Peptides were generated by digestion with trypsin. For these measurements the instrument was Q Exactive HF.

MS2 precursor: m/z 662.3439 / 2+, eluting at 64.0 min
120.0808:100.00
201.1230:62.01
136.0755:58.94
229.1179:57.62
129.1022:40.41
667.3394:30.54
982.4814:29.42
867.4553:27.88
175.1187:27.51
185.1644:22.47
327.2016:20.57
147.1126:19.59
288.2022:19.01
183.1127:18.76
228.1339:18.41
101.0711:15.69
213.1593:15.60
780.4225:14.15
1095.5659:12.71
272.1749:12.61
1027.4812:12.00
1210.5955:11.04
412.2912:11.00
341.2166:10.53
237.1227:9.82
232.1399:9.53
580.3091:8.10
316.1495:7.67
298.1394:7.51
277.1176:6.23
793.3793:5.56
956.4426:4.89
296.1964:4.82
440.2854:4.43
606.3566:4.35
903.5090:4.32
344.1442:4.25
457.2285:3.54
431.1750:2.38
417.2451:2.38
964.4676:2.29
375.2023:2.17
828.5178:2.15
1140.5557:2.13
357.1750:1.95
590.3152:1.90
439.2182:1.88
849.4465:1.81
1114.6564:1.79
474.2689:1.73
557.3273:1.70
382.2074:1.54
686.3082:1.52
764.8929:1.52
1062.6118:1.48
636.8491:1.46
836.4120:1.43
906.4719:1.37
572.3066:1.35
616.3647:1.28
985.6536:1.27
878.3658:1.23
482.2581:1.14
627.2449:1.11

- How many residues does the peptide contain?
  It has 11 residues.

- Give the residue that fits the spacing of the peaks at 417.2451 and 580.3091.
  With a residue mass of 163.0633, tyrosine (Y) matches the gap of 163.0640.

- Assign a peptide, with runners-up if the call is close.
  1. IDLDSLSYELR, probability 0.99

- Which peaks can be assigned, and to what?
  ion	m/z
y1+	175.1187
y2+	288.2022
y3+	417.2451
y4+	580.3091
y5+	667.3394
y6+	780.4225
y7+	867.4553
y8+	982.4814
y9+	1095.5659
y10+	1210.5955
b2+	229.1179
b4+	457.2285
y7-H2O+	849.4465
y8-H2O+	964.4676
b4-H2O+	439.2182
a2+	201.1230
LDS-H2O internal	298.1394
LDS internal	316.1495
DLD internal	344.1442
DLDS internal	431.1750
imm(Y)	136.0755

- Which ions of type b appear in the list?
  b2 and b4.

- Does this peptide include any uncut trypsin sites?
  None.